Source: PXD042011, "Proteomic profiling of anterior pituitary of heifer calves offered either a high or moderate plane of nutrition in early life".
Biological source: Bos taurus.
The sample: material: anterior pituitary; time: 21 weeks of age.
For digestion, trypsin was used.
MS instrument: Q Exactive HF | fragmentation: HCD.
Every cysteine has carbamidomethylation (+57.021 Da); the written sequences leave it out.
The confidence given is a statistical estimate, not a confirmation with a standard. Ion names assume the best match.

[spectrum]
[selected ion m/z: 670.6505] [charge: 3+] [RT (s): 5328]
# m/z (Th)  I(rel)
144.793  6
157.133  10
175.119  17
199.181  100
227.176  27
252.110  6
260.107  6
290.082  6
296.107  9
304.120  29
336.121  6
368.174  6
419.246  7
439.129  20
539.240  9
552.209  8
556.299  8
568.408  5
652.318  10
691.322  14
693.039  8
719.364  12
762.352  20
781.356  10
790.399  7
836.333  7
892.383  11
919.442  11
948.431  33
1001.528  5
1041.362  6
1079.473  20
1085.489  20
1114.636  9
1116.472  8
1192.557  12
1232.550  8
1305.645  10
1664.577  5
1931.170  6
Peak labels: y1 (175.119), y5 (691.322), y6 (762.352), y7 (948.431), y8 (1085.489), y9 (1232.550), y13²⁺ (892.383), b2 (227.176), a2 (199.181), int CYD (439.129), int ICYD (552.209)
Assignment: LICYDLFHWACLNER
Certainty: 99%
PTMs: only the fixed ones
Molecular formula: C91H132N24O24S2
Calculated mass: 2008.9288 Da
Error: +0.4 ppm
Matched intensity: 52%
Bonds covered: 7 of 14
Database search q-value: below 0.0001
Species: Bos taurus
Precursor neutral mass: 2008.930 Da
Apparently also in the isolation window: MVHNGIEYGDMQLICEAYHLMR (4+, m/z 670.81): b3 (368.174), b5 (539.240), y4 (556.299), b6 (652.318), y5 (719.364), y6 (790.399), y7 (919.442), y8 (1079.473), b10 (1116.472), y9 (1192.557), y10 (1305.645)